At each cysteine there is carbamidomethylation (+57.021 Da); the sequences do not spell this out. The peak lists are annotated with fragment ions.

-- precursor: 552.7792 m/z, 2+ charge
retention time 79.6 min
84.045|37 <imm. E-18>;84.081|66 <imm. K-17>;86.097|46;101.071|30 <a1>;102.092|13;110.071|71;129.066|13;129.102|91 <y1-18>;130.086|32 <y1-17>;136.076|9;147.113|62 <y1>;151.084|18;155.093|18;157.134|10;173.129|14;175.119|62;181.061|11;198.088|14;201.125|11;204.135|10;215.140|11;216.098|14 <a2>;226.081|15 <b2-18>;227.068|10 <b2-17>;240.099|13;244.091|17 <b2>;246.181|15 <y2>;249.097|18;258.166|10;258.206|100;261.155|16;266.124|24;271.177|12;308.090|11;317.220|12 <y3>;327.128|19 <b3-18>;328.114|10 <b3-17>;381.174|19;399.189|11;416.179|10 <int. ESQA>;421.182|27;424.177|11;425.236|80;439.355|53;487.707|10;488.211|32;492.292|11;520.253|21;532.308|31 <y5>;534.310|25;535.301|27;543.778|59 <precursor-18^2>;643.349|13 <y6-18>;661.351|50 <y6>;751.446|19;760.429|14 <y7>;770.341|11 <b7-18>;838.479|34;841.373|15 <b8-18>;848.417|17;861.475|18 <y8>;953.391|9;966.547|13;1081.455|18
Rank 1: QDTVESQAVK
Conf.: 99%
Molecular formula: C45H77N13O19 | Precursor mass error: -1.8 ppm | Intensity explained: 40% | Backbone bonds with an ion: 7 of 9 | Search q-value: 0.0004 | Source protein: G-patch domain and KOW motifs-containing protein (gpkow, Q90X38) | Residues: 105-114 | Observed mass: 1103.544 Da | Stretches of unproven order: Q1-D2, S6-Q7

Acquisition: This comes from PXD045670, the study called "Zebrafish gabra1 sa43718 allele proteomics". Taxonomy: Danio rerio. Recorded for this sample: material: whole brain homogenate. Protease used: trypsin. Instrument | Q Exactive.